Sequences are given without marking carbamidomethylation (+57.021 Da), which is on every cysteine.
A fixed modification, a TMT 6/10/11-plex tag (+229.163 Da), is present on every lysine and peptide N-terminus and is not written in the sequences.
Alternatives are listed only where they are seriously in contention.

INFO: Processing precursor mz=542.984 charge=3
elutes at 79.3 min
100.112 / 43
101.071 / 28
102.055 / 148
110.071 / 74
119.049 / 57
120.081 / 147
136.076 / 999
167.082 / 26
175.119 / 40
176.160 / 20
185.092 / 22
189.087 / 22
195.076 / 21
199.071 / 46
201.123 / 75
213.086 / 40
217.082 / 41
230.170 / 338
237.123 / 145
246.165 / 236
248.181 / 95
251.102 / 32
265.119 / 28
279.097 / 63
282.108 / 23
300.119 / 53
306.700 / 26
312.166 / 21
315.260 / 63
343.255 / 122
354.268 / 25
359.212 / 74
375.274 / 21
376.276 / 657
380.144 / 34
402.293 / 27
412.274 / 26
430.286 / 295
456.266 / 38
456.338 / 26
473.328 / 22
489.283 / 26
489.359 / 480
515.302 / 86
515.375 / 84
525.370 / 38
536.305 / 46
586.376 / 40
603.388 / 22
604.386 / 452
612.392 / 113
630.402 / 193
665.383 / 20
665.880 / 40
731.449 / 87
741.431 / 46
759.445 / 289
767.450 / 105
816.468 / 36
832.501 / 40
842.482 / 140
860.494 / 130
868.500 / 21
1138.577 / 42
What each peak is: 102.055 immonium E, 136.076 immonium Y, 189.087 int(SE-CO), 199.071 int(SE-H2O), 201.123 int(SI), 217.082 int(SE), 230.170 whole tag, 237.123 int(TY-CO), 251.102 int(YD-CO), 265.119 int(TY), 279.097 int(YD), 315.260 a1, 343.255 b1, 376.276 y1, 380.144 int(TYD), 402.293 a2, 412.274 b2-H2O, 430.286 b2, 489.359 y2, 515.375 a3, 586.376 y3-H2O, 604.386 y3, 612.392 b4-H2O, 630.402 b4, 731.449 a5, 741.431 b5-H2O, 759.445 b5, 767.450 y4, 832.501 a6, 842.482 b6-H2O, 860.494 b6, 868.500 y5, 1138.577 b8
Candidate: LSISETYDLK
Assignment confidence: confident, 99%
Modified residues: only the fixed ones
Calculated mass: 1625.9282 Da
Intensity explained: 78%
Cleavages seen: 8 of 9
Order taken from the database: I3-S4

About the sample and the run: Sample origin: Bos taurus. Sample conditions: material: serum; time: 12-24 h after calving; mixed groups: retained placenta and physiologic puerperium samples plus pooled internal standard. The digestion used trypsin. Spectra from Q Exactive.